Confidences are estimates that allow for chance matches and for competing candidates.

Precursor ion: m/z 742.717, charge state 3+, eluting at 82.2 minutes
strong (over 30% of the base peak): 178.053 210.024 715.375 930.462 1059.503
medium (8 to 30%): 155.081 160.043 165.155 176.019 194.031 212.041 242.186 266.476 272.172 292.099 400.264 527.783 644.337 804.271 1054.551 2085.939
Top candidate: EALKQLDQQIESQADEKPR
Probability: 0.90
Molecular formula: C93H156N28O35; Theoretical neutral mass: 2225.1288 Da; Matched intensity: 37%; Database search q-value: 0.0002; Order not fixed by the main ion series: E1-Q9, S12-Q13, D15-E16, P18-R19
Explained peaks: y2 (272.17); y3 (400.26); b9(2+) (527.78); y5 (644.34); y6 (715.38); y8 (930.46); b9 (1054.55); y9 (1059.50)

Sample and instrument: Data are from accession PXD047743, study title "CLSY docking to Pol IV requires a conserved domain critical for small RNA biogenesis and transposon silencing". Species: Arabidopsis thaliana. Sample conditions: material: flowers, immunoprecipitated. Enzyme used for proteolysis: trypsin. The instrument was Q Exactive.